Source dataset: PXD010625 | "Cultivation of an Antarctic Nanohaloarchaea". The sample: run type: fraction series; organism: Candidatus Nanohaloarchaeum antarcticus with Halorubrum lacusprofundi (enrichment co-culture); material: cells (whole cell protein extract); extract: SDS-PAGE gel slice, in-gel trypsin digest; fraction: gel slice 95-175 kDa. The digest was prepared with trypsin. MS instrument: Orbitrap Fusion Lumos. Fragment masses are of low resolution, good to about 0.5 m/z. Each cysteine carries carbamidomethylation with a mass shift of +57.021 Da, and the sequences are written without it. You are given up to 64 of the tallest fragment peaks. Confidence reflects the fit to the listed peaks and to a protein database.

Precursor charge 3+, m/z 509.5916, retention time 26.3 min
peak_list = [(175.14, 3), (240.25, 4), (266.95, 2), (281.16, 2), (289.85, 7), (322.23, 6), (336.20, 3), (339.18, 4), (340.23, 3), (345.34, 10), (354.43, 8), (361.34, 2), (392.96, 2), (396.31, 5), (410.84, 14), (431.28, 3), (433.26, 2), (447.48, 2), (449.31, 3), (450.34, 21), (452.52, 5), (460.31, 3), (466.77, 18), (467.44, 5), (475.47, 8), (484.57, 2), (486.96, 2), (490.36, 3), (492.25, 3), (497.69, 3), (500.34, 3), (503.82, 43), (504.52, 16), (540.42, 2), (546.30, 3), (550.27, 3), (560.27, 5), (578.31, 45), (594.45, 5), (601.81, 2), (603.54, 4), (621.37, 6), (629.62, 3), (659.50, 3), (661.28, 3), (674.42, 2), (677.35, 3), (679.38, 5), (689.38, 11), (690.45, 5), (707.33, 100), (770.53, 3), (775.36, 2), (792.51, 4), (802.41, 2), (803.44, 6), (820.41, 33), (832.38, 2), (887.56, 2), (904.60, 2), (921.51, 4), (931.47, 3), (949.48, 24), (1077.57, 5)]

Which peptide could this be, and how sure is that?
ERYEEIEKQFR 99%

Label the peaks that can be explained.
175.14: y1+; 322.23: y2+; 345.34: b5-H2O++ or y5-H2O++; 354.43: y5++ or b5++; 410.84: b6++ or y6++; 431.28: b3-H2O+; 433.26: y3-NH3+; 449.31: b3+; 450.34: y3+; 475.47: y7++ or b7++; 503.82: precursor-H2O+++; 578.31: b4+ or y4+; 621.37: y9++; 689.38: y5-H2O+ or b5-H2O+; 707.33: b5+ or y5+; 820.41: b6+ or y6+; 949.48: b7+ or y7+; 1077.57: b8+

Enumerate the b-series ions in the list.
b3 and b8.